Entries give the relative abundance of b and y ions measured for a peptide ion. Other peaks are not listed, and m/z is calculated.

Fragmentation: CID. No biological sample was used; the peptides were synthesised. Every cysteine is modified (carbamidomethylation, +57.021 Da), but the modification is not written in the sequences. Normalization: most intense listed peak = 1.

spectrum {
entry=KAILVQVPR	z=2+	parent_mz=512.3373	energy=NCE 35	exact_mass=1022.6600
ProductMz | rel_int | assignment
175.119 | 0.05 | y1
200.139 | 0.11 | b2
250.153 | 0.01 | y4 2+
263.192 | 0.01 | b5 2+
272.172 | 0.24 | y2
299.687 | 0.02 | y5 2+
313.223 | 0.20 | b3
327.221 | 0.01 | b6 2+
356.229 | 0.01 | y6 2+
371.240 | 0.24 | y3
412.771 | 0.03 | y7 2+
425.281 | 0.01 | b8 2+
426.307 | 0.35 | b4
448.290 | 0.01 | y8 2+
499.299 | 0.64 | y4
525.376 | 0.25 | b5
598.367 | 0.95 | y5
653.434 | 0.09 | b6
711.451 | 0.98 | y6
752.503 | 0.17 | b7
824.535 | 0.93 | y7
849.556 | 0.03 | b8
895.572 | 1.00 | y8
}

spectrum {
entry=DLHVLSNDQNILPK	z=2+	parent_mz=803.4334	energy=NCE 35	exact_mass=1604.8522
ProductMz | rel_int | assignment
229.118 | 0.01 | b2
244.166 | 0.15 | y2
357.250 | 0.23 | y3
366.177 | 0.41 | b3
390.206 | 0.01 | b7 2+
414.235 | 0.01 | y7 2+
465.246 | 0.47 | b4
470.334 | 0.03 | y4
471.256 | 0.01 | y8 2+
511.749 | 0.01 | b9 2+
514.772 | 0.01 | y9 2+
568.770 | 0.03 | b10 2+
571.314 | 0.01 | y10 2+
578.330 | 0.38 | b5
584.377 | 0.07 | y5
625.312 | 0.04 | b11 2+
665.362 | 0.14 | b6
681.854 | 0.03 | b12 2+
689.378 | 0.70 | y12 2+
712.435 | 0.16 | y6
730.381 | 0.04 | b13 2+
745.920 | 0.29 | y13 2+
779.405 | 0.04 | b7
827.462 | 0.09 | y7
894.432 | 0.14 | b8
941.505 | 0.25 | y8
1022.490 | 0.07 | b9
1028.537 | 0.83 | y9
1136.533 | 0.06 | b10
1141.621 | 1.00 | y10
1240.690 | 0.35 | y11
1249.617 | 0.53 | b11
1362.701 | 0.83 | b12
1377.749 | 0.01 | y12
1459.754 | 0.01 | b13
}

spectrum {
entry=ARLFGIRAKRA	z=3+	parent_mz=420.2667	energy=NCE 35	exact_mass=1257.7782
ProductMz | rel_int | assignment
187.629 | 0.04 | y3 2+
223.148 | 0.02 | y4 2+
228.146 | 0.07 | b2
246.156 | 0.01 | y2
273.163 | 0.03 | b5 2+
301.198 | 0.04 | y5 2+
329.705 | 0.14 | b6 2+
341.230 | 0.07 | b3
357.740 | 0.05 | y6 2+
374.251 | 0.09 | y3
386.251 | 0.22 | y7 2+
407.756 | 0.29 | b7 2+
443.275 | 0.02 | b8 2+
445.288 | 0.22 | y4
459.785 | 0.15 | y8 2+
488.298 | 0.09 | b4
507.322 | 0.21 | b9 2+
516.327 | 1.00 | y9 2+
545.319 | 0.13 | b5
585.373 | 0.16 | b10 2+
594.378 | 0.08 | y10 2+
658.404 | 0.04 | b6
771.495 | 0.01 | y7
885.542 | 0.01 | b8
1031.647 | 0.01 | y9
}

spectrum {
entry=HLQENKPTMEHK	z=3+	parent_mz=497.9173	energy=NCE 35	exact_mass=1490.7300
ProductMz | rel_int | assignment
147.113 | 0.03 | y1
190.108 | 0.01 | b3 2+
207.111 | 0.01 | y3 2+
251.150 | 0.37 | b2
284.172 | 0.22 | y2
311.651 | 0.01 | b5 2+
323.155 | 0.01 | y5 2+
371.681 | 0.42 | y6 2+
375.698 | 0.04 | b6 2+
379.209 | 0.09 | b3
413.214 | 0.02 | y3
424.225 | 0.06 | b7 2+
435.729 | 0.03 | y7 2+
474.749 | 0.04 | b8 2+
508.251 | 0.40 | b4
540.269 | 0.03 | b9 2+
544.255 | 0.06 | y4
557.271 | 0.03 | y9 2+
604.790 | 0.41 | b10 2+
621.301 | 0.33 | y10 2+
622.294 | 0.34 | b5
645.302 | 0.09 | y5
673.320 | 1.00 | b11 2+
677.843 | 0.44 | y11 2+
742.355 | 0.84 | y6
750.389 | 0.36 | b6
847.442 | 0.01 | b7
870.450 | 0.01 | y7
948.490 | 0.01 | b8
984.493 | 0.01 | y8
1079.530 | 0.01 | b9
1113.536 | 0.01 | y9
1208.573 | 0.02 | b10
1241.594 | 0.01 | y10
}

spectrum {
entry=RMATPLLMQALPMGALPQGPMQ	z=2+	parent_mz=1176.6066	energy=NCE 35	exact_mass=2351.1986
ProductMz | rel_int | assignment
359.186 | 0.01 | b3
375.170 | 0.01 | y3
432.191 | 0.07 | y4
460.234 | 0.03 | b4
557.286 | 0.01 | b5
560.250 | 0.01 | y5
613.841 | 0.01 | b11 2+
657.302 | 0.66 | y6
662.367 | 0.01 | b12 2+
670.370 | 0.02 | b6
756.398 | 0.01 | b14 2+
770.387 | 0.13 | y7
783.455 | 0.07 | b7
791.917 | 0.01 | b15 2+
841.424 | 0.01 | y8
848.459 | 0.01 | b16 2+
898.445 | 0.04 | y9
914.495 | 0.10 | b8
961.015 | 0.01 | b18 2+
989.525 | 0.02 | b19 2+
1029.486 | 0.01 | y10
1038.052 | 0.01 | b20 2+
1042.554 | 0.08 | b9
1113.591 | 0.15 | b10
1126.538 | 0.86 | y11
1226.675 | 1.00 | b11
1239.622 | 0.09 | y12
1310.660 | 0.03 | y13
1323.728 | 0.01 | b12
1438.718 | 0.04 | y14
1454.768 | 0.08 | b13
1511.790 | 0.02 | b14
1569.759 | 0.03 | y15
1582.827 | 0.11 | b15
1682.843 | 0.01 | y16
1695.911 | 0.66 | b16
1792.964 | 0.01 | b17
1795.927 | 0.01 | y17
1892.979 | 0.03 | y18
1921.022 | 0.05 | b18
1978.043 | 0.03 | b19
1994.027 | 0.01 | y19
}

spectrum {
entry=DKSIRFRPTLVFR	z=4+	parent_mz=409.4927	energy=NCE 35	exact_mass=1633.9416
ProductMz | rel_int | assignment
122.568 | 0.01 | b2 2+
161.597 | 0.01 | y2 2+
166.084 | 0.01 | b3 2+
175.119 | 0.01 | y1
211.132 | 0.01 | y3 2+
244.129 | 0.01 | b2
300.677 | 0.01 | b5 2+
301.843 | 0.01 | b7 3+
322.187 | 0.07 | y2
331.161 | 0.01 | b3
334.194 | 0.01 | b8 3+
366.724 | 0.01 | y6 2+
367.877 | 0.01 | b9 3+
374.211 | 0.01 | b6 2+
397.908 | 0.01 | y9 3+
421.256 | 0.05 | y3
435.603 | 0.07 | y10 3+
438.594 | 0.01 | b11 3+
444.245 | 0.01 | b4
444.774 | 0.01 | y7 2+
452.262 | 0.01 | b7 2+
464.614 | 1.00 | y11 3+
500.788 | 0.01 | b8 2+
507.312 | 0.15 | y12 3+
518.309 | 0.03 | y8 2+
534.340 | 0.04 | y4
551.312 | 0.01 | b9 2+
596.359 | 0.01 | y9 2+
607.854 | 0.02 | b10 2+
635.388 | 0.01 | y5
657.388 | 0.02 | b11 2+
696.417 | 0.01 | y11 2+
730.922 | 0.01 | b12 2+
732.440 | 0.01 | y6
747.415 | 0.01 | b6
760.465 | 0.01 | y12 2+
888.541 | 0.01 | y7
903.516 | 0.01 | b7
1000.569 | 0.01 | b8
}

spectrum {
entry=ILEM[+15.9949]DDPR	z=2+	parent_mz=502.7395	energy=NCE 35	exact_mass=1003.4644
ProductMz | rel_int | assignment
175.119 | 0.05 | y1
227.175 | 0.05 | b2
272.172 | 0.95 | y2
325.134 | 0.01 | y5 2+
356.218 | 0.01 | b3
387.199 | 0.01 | y3
389.655 | 0.04 | y6 2+
446.197 | 0.03 | y7 2+
618.280 | 0.02 | b5
649.261 | 0.04 | y5
733.307 | 1.00 | b6
778.304 | 0.17 | y6
830.360 | 0.01 | b7
891.388 | 0.01 | y7
}

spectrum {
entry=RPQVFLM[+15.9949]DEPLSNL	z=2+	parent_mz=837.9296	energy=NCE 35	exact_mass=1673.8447
ProductMz | rel_int | assignment
246.145 | 0.02 | y2
254.161 | 0.02 | b2
333.177 | 0.08 | y3
382.220 | 0.02 | b3
446.261 | 0.01 | y4
481.288 | 0.08 | b4
502.255 | 0.01 | b8 2+
543.314 | 0.58 | y5
566.776 | 0.03 | b9 2+
615.303 | 0.08 | b10 2+
628.357 | 0.10 | b5
671.845 | 0.51 | b11 2+
672.356 | 0.51 | y6
715.361 | 0.41 | b12 2+
741.441 | 0.19 | b6
772.382 | 0.90 | b13 2+
787.383 | 0.07 | y7
888.476 | 0.11 | b7
934.419 | 0.10 | y8
1003.503 | 0.13 | b8
1047.503 | 0.08 | y9
1132.546 | 1.00 | b9
1194.571 | 0.07 | y10
1229.598 | 0.01 | b10
1293.640 | 0.01 | y11
1342.682 | 0.32 | b11
1421.698 | 0.04 | y12
1429.714 | 0.15 | b12
1543.757 | 0.01 | b13
}

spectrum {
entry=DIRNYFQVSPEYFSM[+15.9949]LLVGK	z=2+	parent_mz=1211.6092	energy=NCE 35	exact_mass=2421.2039
ProductMz | rel_int | assignment
385.219 | 0.01 | b3
416.287 | 0.03 | y4
499.262 | 0.01 | b4
529.371 | 0.03 | y5
650.336 | 0.01 | y11 2+
662.326 | 0.03 | b5
675.328 | 0.01 | b11 2+
676.406 | 0.02 | y6
743.387 | 0.01 | y13 2+
763.438 | 0.03 | y7
807.416 | 0.01 | y14 2+
809.394 | 0.10 | b6
830.394 | 0.03 | b13 2+
873.910 | 0.02 | b14 2+
910.507 | 0.05 | y8
937.453 | 0.14 | b7
947.427 | 0.04 | b15 2+
962.482 | 0.02 | y16 2+
1003.969 | 0.06 | b16 2+
1019.503 | 0.06 | y17 2+
1036.521 | 0.44 | b8
1060.511 | 0.08 | b17 2+
1073.570 | 0.09 | y9
1097.554 | 0.07 | y18 2+
1110.046 | 0.04 | b18 2+
1123.553 | 0.48 | b9
1138.556 | 0.02 | b19 2+
1154.096 | 1.00 | y19 2+
1220.606 | 0.01 | b10
1299.665 | 0.15 | y11
1349.648 | 0.13 | b11
1386.697 | 0.19 | y12
1485.766 | 0.04 | y13
1512.712 | 0.07 | b12
1613.824 | 0.02 | y14
1659.780 | 0.08 | b13
1746.812 | 0.01 | b14
1760.893 | 0.01 | y15
1893.848 | 0.02 | b15
1923.956 | 0.01 | y16
}

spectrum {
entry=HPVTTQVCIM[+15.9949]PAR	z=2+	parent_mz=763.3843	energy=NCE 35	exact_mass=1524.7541
ProductMz | rel_int | assignment
235.119 | 0.33 | b2
246.156 | 0.01 | y2
332.674 | 0.01 | b6 2+
334.187 | 0.04 | b3
343.209 | 0.11 | y3
431.717 | 0.01 | y7 2+
435.235 | 0.03 | b4
462.224 | 0.01 | b8 2+
490.244 | 0.11 | y4
495.747 | 0.04 | y8 2+
536.283 | 0.04 | b5
546.270 | 0.03 | y9 2+
592.284 | 0.03 | b10 2+
596.794 | 0.03 | y10 2+
603.328 | 0.06 | y5
640.810 | 0.04 | b11 2+
646.328 | 0.05 | y11 2+
664.341 | 0.16 | b6
676.328 | 0.05 | b12 2+
694.855 | 1.00 | y12 2+
862.427 | 0.14 | y7
923.440 | 0.04 | b8
990.486 | 0.09 | y8
1036.524 | 0.07 | b9
1091.534 | 0.10 | y9
1183.560 | 0.09 | b10
1192.581 | 0.36 | y10
1280.613 | 0.01 | b11
1291.650 | 0.83 | y11
1351.650 | 0.03 | b12
1388.703 | 0.07 | y12
}

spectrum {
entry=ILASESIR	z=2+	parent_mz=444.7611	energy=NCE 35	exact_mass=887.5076
ProductMz | rel_int | assignment
175.119 | 0.01 | y1
227.175 | 0.34 | b2
288.203 | 0.01 | y2
296.158 | 0.01 | y5 2+
298.213 | 0.07 | b3
331.677 | 0.01 | y6 2+
375.235 | 0.04 | y3
385.245 | 0.02 | b4
388.219 | 0.01 | y7 2+
504.278 | 0.04 | y4
514.287 | 0.01 | b5
591.310 | 0.14 | y5
601.319 | 0.01 | b6
662.347 | 1.00 | y6
714.403 | 0.01 | b7
775.431 | 0.06 | y7
}

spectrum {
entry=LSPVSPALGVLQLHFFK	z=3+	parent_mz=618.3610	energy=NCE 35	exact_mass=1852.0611
ProductMz | rel_int | assignment
201.123 | 0.05 | b2
289.658 | 0.01 | y4 2+
294.181 | 0.01 | y2
298.176 | 0.01 | b3
346.200 | 0.01 | y5 2+
397.245 | 0.01 | b4
410.229 | 0.01 | y6 2+
441.250 | 0.01 | y3
484.277 | 0.01 | b5
516.305 | 0.01 | y8 2+
544.816 | 0.01 | y9 2+
578.309 | 0.01 | y4
601.358 | 0.01 | y10 2+
652.366 | 0.01 | b7
685.403 | 0.04 | y12 2+
691.393 | 0.01 | y5
728.919 | 0.13 | y13 2+
778.453 | 0.05 | y14 2+
780.451 | 0.01 | b15 2+
819.451 | 0.01 | y6
826.980 | 1.00 | y15 2+
853.985 | 0.01 | b16 2+
870.496 | 0.04 | y16 2+
921.540 | 0.01 | b10
932.535 | 0.01 | y7
1031.604 | 0.01 | y8
1088.625 | 0.01 | y9
1272.746 | 0.01 | y11
1275.767 | 0.01 | b13
1369.799 | 0.01 | y12
1456.831 | 0.01 | y13
}

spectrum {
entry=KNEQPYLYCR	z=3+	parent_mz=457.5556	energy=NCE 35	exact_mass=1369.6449
ProductMz | rel_int | assignment
168.078 | 0.01 | y2 2+
175.119 | 0.03 | y1
186.598 | 0.01 | b3 2+
243.145 | 0.01 | b2
249.610 | 0.12 | y3 2+
250.627 | 0.02 | b4 2+
299.153 | 0.12 | b5 2+
306.152 | 0.15 | y4 2+
335.150 | 0.08 | y2
372.188 | 0.09 | b3
380.685 | 0.74 | b6 2+
436.210 | 0.27 | y6 2+
437.227 | 0.77 | b7 2+
498.213 | 1.00 | y3
500.239 | 0.26 | y7 2+
500.246 | 0.26 | b4
518.759 | 0.05 | b8 2+
564.761 | 0.01 | y8 2+
597.299 | 0.08 | b5
598.774 | 0.03 | b9 2+
611.297 | 0.85 | y4
621.782 | 0.01 | y9 2+
760.362 | 0.18 | b6
774.360 | 0.03 | y5
871.413 | 0.01 | y6
873.446 | 0.05 | b7
1036.510 | 0.01 | b8
}